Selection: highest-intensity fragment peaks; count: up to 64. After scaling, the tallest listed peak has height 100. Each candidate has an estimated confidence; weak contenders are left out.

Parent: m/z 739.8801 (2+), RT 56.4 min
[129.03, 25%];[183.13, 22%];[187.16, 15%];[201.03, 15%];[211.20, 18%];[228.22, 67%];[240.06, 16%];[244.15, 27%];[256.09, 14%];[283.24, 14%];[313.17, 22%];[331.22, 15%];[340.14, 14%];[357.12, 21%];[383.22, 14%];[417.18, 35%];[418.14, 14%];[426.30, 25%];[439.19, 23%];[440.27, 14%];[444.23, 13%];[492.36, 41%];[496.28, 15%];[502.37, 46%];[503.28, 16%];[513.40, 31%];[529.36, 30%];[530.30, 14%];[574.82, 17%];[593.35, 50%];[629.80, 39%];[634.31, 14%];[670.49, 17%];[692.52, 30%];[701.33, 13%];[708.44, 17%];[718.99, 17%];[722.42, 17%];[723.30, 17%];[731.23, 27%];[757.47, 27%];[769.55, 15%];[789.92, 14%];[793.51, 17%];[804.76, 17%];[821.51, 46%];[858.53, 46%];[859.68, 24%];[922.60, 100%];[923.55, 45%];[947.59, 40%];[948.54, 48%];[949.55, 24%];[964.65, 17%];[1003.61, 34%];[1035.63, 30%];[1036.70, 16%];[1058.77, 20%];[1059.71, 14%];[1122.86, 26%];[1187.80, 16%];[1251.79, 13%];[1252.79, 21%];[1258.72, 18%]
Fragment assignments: 922.60 = y8; 228.22 = b2; 593.35 = y5; 821.51 = y7; 923.55 = y8 iso1; 492.36 = y4; 692.52 = y6; 1035.63 = y9; 529.36 = a5; 731.23 = precursor-H2O^2+; 426.30 = b4-H2O; 357.12 = b3; 211.20 = b2-NH3; 1036.70 = y9 iso1; 769.55 = b7-H2O; 340.14 = b3-NH3; 444.23 = b4; 1251.79 = y11
Best match: LNESLTEVTGIM[Oxidation]R (99%)
PTMs: oxidation on M12; Calculated mass: 1477.7446 Da; Precursor error: +0.7 ppm; Explained intensity: 38%; Bonds covered: 8 of 12; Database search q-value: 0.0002; Precursor neutral mass: 1477.746 Da

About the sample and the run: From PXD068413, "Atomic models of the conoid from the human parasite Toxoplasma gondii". Organism(s): Toxoplasma gondii. Protein digestion was performed with trypsin. MS instrument: Orbitrap Eclipse. MS2 resolution: low (0.5 m/z tolerance).